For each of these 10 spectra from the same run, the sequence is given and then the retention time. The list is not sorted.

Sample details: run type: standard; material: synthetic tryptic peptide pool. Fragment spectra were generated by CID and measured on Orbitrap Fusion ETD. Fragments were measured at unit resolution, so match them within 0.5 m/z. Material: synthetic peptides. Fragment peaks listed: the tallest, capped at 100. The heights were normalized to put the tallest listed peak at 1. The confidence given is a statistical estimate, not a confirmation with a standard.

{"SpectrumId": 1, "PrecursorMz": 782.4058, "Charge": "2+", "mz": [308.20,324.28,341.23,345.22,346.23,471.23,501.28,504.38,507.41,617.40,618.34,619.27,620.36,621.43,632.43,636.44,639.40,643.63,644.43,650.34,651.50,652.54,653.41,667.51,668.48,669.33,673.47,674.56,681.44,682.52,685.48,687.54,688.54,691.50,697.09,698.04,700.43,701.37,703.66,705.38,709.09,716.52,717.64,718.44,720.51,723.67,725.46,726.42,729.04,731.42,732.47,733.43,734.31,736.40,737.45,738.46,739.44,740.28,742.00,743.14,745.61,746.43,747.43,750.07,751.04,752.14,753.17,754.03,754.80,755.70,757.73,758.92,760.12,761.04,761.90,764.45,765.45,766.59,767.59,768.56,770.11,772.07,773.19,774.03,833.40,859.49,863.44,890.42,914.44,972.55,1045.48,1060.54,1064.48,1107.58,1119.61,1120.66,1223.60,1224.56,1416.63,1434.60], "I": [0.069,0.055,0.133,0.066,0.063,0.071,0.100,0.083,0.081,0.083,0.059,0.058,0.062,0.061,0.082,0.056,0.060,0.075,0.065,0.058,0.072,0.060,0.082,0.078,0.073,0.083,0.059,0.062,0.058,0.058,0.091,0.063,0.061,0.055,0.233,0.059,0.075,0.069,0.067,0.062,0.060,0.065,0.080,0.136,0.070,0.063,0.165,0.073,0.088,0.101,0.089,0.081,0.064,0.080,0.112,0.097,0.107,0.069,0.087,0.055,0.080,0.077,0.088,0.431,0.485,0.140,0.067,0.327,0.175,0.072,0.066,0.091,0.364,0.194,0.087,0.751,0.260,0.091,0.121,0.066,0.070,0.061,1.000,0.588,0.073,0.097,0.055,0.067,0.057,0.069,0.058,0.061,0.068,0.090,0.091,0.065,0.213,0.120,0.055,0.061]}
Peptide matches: {"SEEVFLQVQYPPK": "almost certain, 99%"}
Identified fragments:
| m/z | ion |
|---|---|
| 341.23 | y3 |
| 504.38 | y4 |
| 632.43 | y5 |
| 731.42 | y6 |
| 859.49 | y7 |
| 972.55 | y8 |
| 1119.61 | y9 |
| 705.38 | b6 |
| 833.40 | b7 |
| 1060.54 | b9 |
| 1223.60 | b10 |
| 324.28 | y3-NH3 |
| 914.44 | b8-H2O |
| 773.19 | precursor-H2O++ |
| 1120.66 | y9 isotope |
| 1224.56 | b10 isotope |
Elution time: 40.7 minutes

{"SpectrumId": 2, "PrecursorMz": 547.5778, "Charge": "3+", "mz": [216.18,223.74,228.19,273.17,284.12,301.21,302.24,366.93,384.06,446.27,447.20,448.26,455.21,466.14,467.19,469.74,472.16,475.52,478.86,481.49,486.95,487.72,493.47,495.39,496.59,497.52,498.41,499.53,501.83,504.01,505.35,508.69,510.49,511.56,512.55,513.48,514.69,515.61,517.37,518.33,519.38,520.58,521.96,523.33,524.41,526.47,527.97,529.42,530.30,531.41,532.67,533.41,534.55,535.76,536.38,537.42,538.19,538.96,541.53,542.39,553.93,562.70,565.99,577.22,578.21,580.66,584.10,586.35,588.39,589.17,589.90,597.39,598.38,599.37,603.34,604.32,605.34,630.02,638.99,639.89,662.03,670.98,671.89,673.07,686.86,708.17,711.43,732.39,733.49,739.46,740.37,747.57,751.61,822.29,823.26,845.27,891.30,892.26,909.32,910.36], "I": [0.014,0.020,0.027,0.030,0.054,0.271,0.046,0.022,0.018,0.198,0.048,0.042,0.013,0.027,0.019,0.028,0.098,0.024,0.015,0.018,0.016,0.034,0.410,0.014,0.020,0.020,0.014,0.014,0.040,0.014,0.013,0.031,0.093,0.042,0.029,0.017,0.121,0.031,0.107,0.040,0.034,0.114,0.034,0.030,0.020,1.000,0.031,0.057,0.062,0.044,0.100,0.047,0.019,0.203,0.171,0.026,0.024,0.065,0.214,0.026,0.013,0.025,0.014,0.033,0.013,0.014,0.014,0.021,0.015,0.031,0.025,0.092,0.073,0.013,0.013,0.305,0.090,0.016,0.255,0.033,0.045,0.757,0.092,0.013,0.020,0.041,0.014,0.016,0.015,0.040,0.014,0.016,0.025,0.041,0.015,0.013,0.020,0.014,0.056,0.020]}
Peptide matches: {"YHM[Oxidation]EMNSKSAPSSR": "almost certain, 98%"}
Identified fragments:
| m/z | ion |
|---|---|
| 446.27 | y4 |
| 517.37 | y5 |
| 604.32 | y6 |
| 366.93 | y7++ |
| 532.67 | y10++ |
| 597.39 | y11++ |
| 670.98 | y12++ |
| 739.46 | y13++ |
| 493.47 | y13+++ |
| 301.21 | b2 |
| 577.22 | b4 |
| 822.29 | b6 |
| 909.32 | b7 |
| 586.35 | y6-H2O |
| 510.49 | b8-H2O++ |
| 273.17 | a2 |
| 541.53 | precursor-H2O+++ |
| 447.20 | y4 isotope |
| 518.33 | y5 isotope |
| 578.21 | b4 isotope |
| 605.34 | y6 isotope |
| 823.26 | b6 isotope |
| 910.36 | b7 isotope |
Elution time: 11.1 minutes

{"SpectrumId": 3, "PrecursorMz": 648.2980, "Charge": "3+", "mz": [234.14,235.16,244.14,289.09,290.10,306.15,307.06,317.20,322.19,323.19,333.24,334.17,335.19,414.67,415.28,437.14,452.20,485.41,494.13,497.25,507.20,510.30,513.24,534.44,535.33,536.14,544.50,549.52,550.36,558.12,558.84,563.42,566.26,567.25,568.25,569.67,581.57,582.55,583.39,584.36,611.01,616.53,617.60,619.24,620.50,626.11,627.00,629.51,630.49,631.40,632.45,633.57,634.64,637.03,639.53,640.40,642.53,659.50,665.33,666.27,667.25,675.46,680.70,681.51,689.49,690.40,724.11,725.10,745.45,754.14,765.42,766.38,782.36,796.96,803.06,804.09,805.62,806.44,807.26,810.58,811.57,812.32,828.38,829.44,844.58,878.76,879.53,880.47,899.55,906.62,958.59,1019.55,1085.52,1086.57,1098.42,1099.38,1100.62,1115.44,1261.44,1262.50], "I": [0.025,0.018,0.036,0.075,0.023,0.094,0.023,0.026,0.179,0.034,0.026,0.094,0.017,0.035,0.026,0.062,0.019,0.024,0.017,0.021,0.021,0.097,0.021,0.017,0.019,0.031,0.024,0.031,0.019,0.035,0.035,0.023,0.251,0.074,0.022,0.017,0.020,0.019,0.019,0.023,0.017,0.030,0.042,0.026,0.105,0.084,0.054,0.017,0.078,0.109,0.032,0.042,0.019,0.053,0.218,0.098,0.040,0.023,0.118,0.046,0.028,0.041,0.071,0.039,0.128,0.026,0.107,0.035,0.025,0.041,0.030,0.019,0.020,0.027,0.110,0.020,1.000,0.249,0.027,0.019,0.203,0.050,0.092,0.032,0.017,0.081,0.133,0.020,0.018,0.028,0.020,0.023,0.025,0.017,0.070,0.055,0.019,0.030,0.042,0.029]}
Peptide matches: {"WFYERFGEYVEDFR": "almost certain, 99%"}
Identified fragments:
| m/z | ion |
|---|---|
| 322.19 | y2 |
| 437.14 | y3 |
| 566.26 | y4 |
| 665.33 | y5 |
| 828.38 | y6 |
| 659.50 | y10++ |
| 724.11 | y11++ |
| 805.62 | y12++ |
| 878.76 | y13++ |
| 334.17 | b2 |
| 497.25 | b3 |
| 1115.44 | b8 |
| 689.49 | b10++ |
| 811.57 | b12++ |
| 306.15 | a2 |
| 567.25 | y4 isotope |
| 666.27 | y5 isotope |
| 829.44 | y6 isotope |
Elution time: 48.1 minutes

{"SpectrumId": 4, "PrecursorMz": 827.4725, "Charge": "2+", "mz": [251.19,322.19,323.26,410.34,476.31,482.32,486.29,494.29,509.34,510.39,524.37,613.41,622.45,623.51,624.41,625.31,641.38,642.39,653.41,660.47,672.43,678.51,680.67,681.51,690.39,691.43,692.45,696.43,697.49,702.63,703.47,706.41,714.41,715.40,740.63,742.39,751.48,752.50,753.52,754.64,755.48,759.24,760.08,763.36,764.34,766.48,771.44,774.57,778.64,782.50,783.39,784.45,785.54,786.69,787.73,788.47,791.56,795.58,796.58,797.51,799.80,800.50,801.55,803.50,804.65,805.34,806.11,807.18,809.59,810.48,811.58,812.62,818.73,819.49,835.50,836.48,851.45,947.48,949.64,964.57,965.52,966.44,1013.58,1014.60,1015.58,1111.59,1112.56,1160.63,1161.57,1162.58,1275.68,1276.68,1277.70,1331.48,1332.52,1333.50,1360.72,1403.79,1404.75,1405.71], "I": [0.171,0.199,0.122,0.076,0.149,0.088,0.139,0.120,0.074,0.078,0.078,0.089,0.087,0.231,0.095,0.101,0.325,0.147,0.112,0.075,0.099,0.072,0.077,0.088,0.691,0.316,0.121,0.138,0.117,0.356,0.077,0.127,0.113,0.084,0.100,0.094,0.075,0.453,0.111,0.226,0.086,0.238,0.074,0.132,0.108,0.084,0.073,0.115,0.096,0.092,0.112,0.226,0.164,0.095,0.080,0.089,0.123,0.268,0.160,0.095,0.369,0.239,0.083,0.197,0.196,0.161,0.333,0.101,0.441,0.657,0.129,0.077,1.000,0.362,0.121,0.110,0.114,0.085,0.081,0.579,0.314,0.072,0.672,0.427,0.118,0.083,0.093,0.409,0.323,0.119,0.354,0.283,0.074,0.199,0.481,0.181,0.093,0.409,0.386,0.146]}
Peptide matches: {"HLKDFPILPGEIFK": "almost certain, 99%"}
Identified fragments:
| m/z | ion |
|---|---|
| 690.39 | y6 |
| 803.50 | y7 |
| 1013.58 | y9 |
| 1160.63 | y10 |
| 1275.68 | y11 |
| 1403.79 | y12 |
| 702.63 | y12++ |
| 251.19 | b2 |
| 494.29 | b4 |
| 641.38 | b5 |
| 851.45 | b7 |
| 964.57 | b8 |
| 1360.72 | b12 |
| 476.31 | b4-H2O |
| 947.48 | b8-NH3 |
| 613.41 | a5 |
| 818.73 | precursor-H2O++ |
| 642.39 | b5 isotope |
| 691.43 | y6 isotope |
| 965.52 | b8 isotope |
| 1014.60 | y9 isotope |
| 1161.57 | y10 isotope |
| 1276.68 | y11 isotope |
| 1404.75 | y12 isotope |
Elution time: 46.2 minutes

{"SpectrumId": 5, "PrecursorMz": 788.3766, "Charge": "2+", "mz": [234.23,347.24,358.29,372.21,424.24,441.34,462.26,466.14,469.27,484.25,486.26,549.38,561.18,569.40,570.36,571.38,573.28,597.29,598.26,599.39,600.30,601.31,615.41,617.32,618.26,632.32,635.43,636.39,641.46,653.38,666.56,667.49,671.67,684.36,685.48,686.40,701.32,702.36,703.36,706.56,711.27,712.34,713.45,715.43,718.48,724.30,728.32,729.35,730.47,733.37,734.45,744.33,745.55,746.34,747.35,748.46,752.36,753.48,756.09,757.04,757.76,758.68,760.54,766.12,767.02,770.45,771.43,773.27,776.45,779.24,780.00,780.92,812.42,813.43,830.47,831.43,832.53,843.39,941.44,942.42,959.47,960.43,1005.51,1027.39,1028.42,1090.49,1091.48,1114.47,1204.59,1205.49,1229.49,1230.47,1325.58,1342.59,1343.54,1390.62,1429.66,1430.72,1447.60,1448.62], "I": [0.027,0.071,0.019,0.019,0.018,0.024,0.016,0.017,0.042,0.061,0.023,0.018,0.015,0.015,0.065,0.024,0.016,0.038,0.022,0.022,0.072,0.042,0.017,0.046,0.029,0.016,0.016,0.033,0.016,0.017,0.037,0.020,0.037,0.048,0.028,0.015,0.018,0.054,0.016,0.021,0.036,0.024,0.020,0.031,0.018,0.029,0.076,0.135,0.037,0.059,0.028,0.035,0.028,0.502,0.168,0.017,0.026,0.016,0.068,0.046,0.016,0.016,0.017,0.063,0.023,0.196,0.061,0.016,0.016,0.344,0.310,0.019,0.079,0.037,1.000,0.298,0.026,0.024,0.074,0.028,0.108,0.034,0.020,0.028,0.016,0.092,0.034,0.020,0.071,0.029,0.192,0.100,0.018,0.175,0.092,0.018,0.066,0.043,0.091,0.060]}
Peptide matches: {"KGWNMEPPSSDISK": "almost certain, 99%"}
Identified fragments:
| m/z | ion |
|---|---|
| 234.23 | y2 |
| 347.24 | y3 |
| 462.26 | y4 |
| 636.39 | y6 |
| 733.37 | y7 |
| 830.47 | y8 |
| 959.47 | y9 |
| 1090.49 | y10 |
| 1204.59 | y11 |
| 1447.60 | y13 |
| 724.30 | y13++ |
| 486.26 | b4 |
| 617.32 | b5 |
| 746.34 | b6 |
| 843.39 | b7 |
| 1027.39 | b9 |
| 1114.47 | b10 |
| 1229.49 | b11 |
| 1342.59 | b12 |
| 812.42 | y8-H2O |
| 941.44 | y9-H2O |
| 469.27 | b4-NH3 |
| 599.39 | b5-H2O |
| 600.30 | b5-NH3 |
| 728.32 | b6-H2O |
| 729.35 | b6-NH3 |
| 779.24 | precursor-H2O++ |
| 730.47 | b6-NH3 isotope |
| 734.45 | y7 isotope |
| 747.35 | b6 isotope |
| 831.43 | y8 isotope |
| 960.43 | y9 isotope |
| 1028.42 | b9 isotope |
| 1091.48 | y10 isotope |
| 1205.49 | y11 isotope |
| 1230.47 | b11 isotope |
| 1343.54 | b12 isotope |
| 1448.62 | y13 isotope |
Elution time: 28.9 minutes

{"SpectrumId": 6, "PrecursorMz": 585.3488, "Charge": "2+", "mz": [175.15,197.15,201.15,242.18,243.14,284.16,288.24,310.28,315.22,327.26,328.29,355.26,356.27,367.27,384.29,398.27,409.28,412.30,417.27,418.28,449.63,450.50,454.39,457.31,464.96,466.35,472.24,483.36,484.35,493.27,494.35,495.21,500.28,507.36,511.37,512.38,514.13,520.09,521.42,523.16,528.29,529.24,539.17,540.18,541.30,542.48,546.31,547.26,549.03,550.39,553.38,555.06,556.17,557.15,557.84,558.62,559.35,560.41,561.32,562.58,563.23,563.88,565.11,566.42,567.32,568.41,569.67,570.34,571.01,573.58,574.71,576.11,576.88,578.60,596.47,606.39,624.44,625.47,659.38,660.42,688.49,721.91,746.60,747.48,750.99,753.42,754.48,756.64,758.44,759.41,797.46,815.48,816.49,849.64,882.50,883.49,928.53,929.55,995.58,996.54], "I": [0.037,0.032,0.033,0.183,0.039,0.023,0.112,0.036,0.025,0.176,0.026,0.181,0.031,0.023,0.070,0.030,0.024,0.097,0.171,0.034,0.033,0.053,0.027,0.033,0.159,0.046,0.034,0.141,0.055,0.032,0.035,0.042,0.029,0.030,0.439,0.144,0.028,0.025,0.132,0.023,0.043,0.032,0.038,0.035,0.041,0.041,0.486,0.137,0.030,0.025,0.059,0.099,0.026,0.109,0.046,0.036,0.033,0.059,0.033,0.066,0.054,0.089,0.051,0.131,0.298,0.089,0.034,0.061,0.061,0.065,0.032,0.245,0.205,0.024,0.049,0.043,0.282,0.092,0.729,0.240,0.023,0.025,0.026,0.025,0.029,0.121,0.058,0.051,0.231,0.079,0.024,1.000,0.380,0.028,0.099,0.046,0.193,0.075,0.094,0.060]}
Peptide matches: {"AGLLGVLEELR": "almost certain, 99%"}
Identified fragments:
| m/z | ion |
|---|---|
| 175.15 | y1 |
| 288.24 | y2 |
| 417.27 | y3 |
| 546.31 | y4 |
| 659.38 | y5 |
| 758.44 | y6 |
| 815.48 | y7 |
| 928.53 | y8 |
| 464.96 | y8++ |
| 521.42 | y9++ |
| 242.18 | b3 |
| 355.26 | b4 |
| 412.30 | b5 |
| 511.37 | b6 |
| 624.44 | b7 |
| 753.42 | b8 |
| 882.50 | b9 |
| 995.58 | b10 |
| 528.29 | y4-H2O |
| 797.46 | y7-H2O |
| 493.27 | b6-H2O |
| 606.39 | b7-H2O |
| 327.26 | a4 |
| 483.36 | a6 |
| 356.27 | b4 isotope |
| 418.28 | y3 isotope |
| 512.38 | b6 isotope |
| 547.26 | y4 isotope |
| 625.47 | b7 isotope |
| 660.42 | y5 isotope |
| 754.48 | b8 isotope |
| 759.41 | y6 isotope |
| 816.49 | y7 isotope |
| 883.49 | b9 isotope |
| 929.55 | y8 isotope |
| 996.54 | b10 isotope |
Elution time: 56.5 minutes

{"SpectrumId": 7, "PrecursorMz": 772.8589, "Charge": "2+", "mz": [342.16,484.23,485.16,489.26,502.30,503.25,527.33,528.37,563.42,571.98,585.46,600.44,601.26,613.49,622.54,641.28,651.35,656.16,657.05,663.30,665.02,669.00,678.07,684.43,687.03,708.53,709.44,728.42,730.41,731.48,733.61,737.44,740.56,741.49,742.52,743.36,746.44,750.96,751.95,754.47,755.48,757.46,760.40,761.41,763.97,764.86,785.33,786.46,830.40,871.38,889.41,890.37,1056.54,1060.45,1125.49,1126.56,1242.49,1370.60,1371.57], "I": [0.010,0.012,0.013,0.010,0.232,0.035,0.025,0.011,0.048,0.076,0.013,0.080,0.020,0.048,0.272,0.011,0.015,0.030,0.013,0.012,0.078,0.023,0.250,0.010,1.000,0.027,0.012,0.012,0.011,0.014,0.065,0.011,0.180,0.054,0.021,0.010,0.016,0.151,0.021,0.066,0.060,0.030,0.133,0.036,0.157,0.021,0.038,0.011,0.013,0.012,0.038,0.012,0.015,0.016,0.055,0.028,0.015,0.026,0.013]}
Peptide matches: {"GDETPREPSSWGAR": "almost certain, 99%"}
Identified fragments:
| m/z | ion |
|---|---|
| 760.40 | y7 |
| 889.41 | y8 |
| 571.98 | y10++ |
| 622.54 | y11++ |
| 687.03 | y12++ |
| 656.16 | b6 |
| 785.33 | b7 |
| 1370.60 | b13 |
| 1125.49 | y10-NH3 |
| 678.07 | y12-H2O++ |
| 757.46 | a7 |
| 763.97 | precursor-H2O++ |
| 657.05 | b6 isotope |
| 761.41 | y7 isotope |
| 786.46 | b7 isotope |
| 890.37 | y8 isotope |
| 1126.56 | y10-NH3 isotope |
| 1371.57 | b13 isotope |
Elution time: 22.0 minutes

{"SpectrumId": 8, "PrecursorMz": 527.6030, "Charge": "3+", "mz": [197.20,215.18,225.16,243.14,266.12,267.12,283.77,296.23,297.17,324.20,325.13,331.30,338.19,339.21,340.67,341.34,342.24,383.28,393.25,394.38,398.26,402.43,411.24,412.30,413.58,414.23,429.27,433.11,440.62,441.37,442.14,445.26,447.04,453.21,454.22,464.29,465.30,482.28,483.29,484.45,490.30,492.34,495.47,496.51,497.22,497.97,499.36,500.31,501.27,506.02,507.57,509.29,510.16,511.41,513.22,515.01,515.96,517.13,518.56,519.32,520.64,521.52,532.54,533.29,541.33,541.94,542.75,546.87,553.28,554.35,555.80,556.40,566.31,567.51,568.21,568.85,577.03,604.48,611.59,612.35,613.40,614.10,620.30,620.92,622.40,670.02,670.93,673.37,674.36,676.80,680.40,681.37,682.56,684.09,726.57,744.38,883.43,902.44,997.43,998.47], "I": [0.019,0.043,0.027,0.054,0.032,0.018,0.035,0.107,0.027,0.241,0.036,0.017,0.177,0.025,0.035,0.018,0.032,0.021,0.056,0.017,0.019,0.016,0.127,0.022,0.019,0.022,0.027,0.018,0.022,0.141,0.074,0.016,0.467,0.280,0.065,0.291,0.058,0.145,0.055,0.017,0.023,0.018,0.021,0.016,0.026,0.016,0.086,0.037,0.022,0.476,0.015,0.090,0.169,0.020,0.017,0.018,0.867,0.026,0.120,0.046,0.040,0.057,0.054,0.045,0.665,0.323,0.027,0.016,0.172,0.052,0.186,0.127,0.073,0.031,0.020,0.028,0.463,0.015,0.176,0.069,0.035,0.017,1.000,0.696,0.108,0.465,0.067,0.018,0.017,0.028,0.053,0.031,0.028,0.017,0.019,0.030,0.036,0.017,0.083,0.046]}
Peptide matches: {"ELVSAAKSDNLDYR": "almost certain, 99%"}
Identified fragments:
| m/z | ion |
|---|---|
| 338.19 | y2 |
| 453.21 | y3 |
| 566.31 | y4 |
| 680.40 | y5 |
| 506.02 | y8++ |
| 541.33 | y9++ |
| 577.03 | y10++ |
| 620.30 | y11++ |
| 670.02 | y12++ |
| 447.04 | y12+++ |
| 243.14 | b2 |
| 342.24 | b3 |
| 429.27 | b4 |
| 622.40 | b12++ |
| 225.16 | b2-H2O |
| 324.20 | b3-H2O |
| 411.24 | b4-H2O |
| 482.28 | b5-H2O |
| 553.28 | b6-H2O |
| 997.43 | b10-H2O |
| 499.36 | b10-H2O++ |
| 555.80 | b11-H2O++ |
| 412.30 | b4-H2O isotope |
| 454.22 | y3 isotope |
| 483.29 | b5-H2O isotope |
| 554.35 | b6-H2O isotope |
| 998.47 | b10-H2O isotope |
Elution time: 25.5 minutes

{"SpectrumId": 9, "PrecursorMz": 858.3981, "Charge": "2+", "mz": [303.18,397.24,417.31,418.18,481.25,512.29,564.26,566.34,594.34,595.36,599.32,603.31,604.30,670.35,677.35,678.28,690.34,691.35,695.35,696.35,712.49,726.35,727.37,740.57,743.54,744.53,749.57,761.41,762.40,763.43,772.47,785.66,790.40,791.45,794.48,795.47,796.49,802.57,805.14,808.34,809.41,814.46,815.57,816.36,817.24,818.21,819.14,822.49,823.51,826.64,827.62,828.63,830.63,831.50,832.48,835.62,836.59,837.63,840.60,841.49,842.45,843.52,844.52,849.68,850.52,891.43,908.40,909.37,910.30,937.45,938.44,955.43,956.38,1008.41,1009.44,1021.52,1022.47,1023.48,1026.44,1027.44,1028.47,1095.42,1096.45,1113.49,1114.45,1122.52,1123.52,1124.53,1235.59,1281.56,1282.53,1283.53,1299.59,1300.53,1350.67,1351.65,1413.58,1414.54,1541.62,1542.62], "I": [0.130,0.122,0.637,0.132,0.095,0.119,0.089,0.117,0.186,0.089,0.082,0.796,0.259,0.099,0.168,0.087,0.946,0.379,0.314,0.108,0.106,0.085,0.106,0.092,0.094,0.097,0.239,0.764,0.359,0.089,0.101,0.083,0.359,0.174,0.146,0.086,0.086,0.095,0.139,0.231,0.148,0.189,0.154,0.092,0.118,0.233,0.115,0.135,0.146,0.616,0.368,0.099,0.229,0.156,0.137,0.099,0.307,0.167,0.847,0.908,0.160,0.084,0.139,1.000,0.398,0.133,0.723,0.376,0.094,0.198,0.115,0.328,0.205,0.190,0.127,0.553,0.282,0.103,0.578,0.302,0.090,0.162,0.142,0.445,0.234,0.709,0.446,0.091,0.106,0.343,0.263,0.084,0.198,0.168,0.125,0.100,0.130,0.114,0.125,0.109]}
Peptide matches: {"AFM[Oxidation]DLTLM[Oxidation]ASWNQR": "almost certain, 99%"}
Identified fragments:
| m/z | ion |
|---|---|
| 303.18 | y2 |
| 417.31 | y3 |
| 603.31 | y4 |
| 690.34 | y5 |
| 761.41 | y6 |
| 908.40 | y7 |
| 1021.52 | y8 |
| 1122.52 | y9 |
| 1235.59 | y10 |
| 1350.67 | y11 |
| 749.57 | y12++ |
| 481.25 | b4 |
| 594.34 | b5 |
| 695.35 | b6 |
| 808.34 | b7 |
| 955.43 | b8 |
| 1026.44 | b9 |
| 1113.49 | b10 |
| 1299.59 | b11 |
| 1413.58 | b12 |
| 1541.62 | b13 |
| 891.43 | y7-NH3 |
| 677.35 | b6-H2O |
| 790.40 | b7-H2O |
| 937.45 | b8-H2O |
| 1008.41 | b9-H2O |
| 1095.42 | b10-H2O |
| 1281.56 | b11-H2O |
| 566.34 | a5 |
| 849.68 | precursor-H2O++ |
| 418.18 | y3 isotope |
| 595.36 | b5 isotope |
| 604.30 | y4 isotope |
| 678.28 | b6-H2O isotope |
| 691.35 | y5 isotope |
| 696.35 | b6 isotope |
| 762.40 | y6 isotope |
| 791.45 | b7-H2O isotope |
| 809.41 | b7 isotope |
| 909.37 | y7 isotope |
| 938.44 | b8-H2O isotope |
| 956.38 | b8 isotope |
| 1009.44 | b9-H2O isotope |
| 1022.47 | y8 isotope |
| 1027.44 | b9 isotope |
| 1096.45 | b10-H2O isotope |
| 1114.45 | b10 isotope |
| 1123.52 | y9 isotope |
| 1282.53 | b11-H2O isotope |
| 1300.53 | b11 isotope |
| 1351.65 | y11 isotope |
| 1414.54 | b12 isotope |
| 1542.62 | b13 isotope |
Elution time: 41.5 minutes

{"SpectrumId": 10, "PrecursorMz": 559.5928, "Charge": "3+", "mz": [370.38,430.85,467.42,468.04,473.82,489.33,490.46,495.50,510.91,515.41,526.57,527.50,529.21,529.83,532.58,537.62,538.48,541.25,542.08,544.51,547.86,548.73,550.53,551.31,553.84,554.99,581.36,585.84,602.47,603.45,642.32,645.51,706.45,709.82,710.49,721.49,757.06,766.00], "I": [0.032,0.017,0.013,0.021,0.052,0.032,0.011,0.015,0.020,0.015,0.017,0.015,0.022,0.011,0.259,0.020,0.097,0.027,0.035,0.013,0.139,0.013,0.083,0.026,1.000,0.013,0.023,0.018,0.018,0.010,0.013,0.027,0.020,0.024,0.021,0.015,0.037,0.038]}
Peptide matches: {"EEEKM[Oxidation]C[Carbamidomethyl]DHLISAAK": "almost certain, 99%"}
Identified fragments:
| m/z | ion |
|---|---|
| 489.33 | y5 |
| 370.38 | y7++ |
| 581.36 | y10++ |
| 645.51 | y11++ |
| 709.82 | y12++ |
| 538.48 | b8++ |
| 553.84 | precursor-H2O+++ |
| 490.46 | y5 isotope |
Elution time: 17.2 minutes